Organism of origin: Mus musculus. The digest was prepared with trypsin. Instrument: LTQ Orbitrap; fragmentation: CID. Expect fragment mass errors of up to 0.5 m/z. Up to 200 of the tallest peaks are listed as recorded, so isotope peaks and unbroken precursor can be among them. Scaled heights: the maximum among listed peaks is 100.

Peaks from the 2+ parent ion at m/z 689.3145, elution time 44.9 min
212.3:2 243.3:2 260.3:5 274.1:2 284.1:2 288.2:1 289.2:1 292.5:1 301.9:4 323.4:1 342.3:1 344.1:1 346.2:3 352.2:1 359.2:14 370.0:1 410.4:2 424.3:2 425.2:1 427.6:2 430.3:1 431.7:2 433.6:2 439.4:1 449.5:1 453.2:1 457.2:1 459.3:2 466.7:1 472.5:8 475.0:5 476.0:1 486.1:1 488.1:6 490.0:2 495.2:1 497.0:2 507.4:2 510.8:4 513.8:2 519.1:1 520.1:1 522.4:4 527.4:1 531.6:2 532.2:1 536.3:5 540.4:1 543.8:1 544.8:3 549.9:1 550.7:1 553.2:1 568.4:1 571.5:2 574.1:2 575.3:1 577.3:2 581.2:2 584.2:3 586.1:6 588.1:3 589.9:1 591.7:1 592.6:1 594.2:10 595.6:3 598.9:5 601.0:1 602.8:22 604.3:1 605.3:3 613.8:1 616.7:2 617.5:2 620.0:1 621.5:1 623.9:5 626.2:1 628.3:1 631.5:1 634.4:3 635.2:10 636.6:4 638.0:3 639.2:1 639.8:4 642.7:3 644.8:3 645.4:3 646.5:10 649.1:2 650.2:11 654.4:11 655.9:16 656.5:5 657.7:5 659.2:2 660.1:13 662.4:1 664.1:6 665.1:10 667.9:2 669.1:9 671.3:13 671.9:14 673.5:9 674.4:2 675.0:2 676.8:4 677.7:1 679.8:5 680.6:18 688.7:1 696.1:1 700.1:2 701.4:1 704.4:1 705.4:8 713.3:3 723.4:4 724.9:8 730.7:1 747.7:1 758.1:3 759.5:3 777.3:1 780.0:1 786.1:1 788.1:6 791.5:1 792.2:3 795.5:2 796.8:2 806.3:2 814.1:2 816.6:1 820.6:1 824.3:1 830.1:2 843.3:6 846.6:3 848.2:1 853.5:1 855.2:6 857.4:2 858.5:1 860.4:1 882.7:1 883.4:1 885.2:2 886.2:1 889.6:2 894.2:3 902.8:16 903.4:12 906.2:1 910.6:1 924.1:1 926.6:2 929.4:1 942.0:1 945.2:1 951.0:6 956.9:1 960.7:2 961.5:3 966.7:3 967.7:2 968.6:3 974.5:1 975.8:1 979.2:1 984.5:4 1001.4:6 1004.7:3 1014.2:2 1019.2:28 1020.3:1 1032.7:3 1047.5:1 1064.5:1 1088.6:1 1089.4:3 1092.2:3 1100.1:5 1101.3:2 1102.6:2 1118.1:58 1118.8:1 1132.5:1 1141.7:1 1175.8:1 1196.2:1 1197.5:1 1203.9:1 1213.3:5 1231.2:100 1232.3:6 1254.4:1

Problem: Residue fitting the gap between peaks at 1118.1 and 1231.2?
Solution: The difference is 113.1, which corresponds to leucine or isoleucine (L/I), residue mass 113.1.

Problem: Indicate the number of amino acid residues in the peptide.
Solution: 12 residues.

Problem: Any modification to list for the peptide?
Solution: Yes, the peptide bears acetylation on the N-terminus.

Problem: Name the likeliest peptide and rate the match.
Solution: (+42.01)-MDGEDDSNLVIK
Estimated confidence: 99%
Next best: none in contention

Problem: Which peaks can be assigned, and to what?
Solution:
260.3	y_2
359.2	y_3
475.0	b_4
476.0	b_4+i
602.8	y_11^2
673.5	y_6
674.4	y_6+i
680.6	precursor-H2O^2
705.4	b_6
792.2	b_7
903.4	y_8
1001.4	b_9-H2O
1019.2	b_9
1020.3	b_9+i
1118.1	b_10
1231.2	b_11
1232.3	b_11+i

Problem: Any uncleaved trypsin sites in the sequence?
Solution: No missed cleavages.

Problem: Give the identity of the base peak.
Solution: Assignment for m/z 1231.2: b_11, i.e. the first 11 residues (MDGEDDSNLVI), charge 1+.

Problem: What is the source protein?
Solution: PSME3-interacting protein (Psme3ip1, Q91WE2), residues 1 to 12.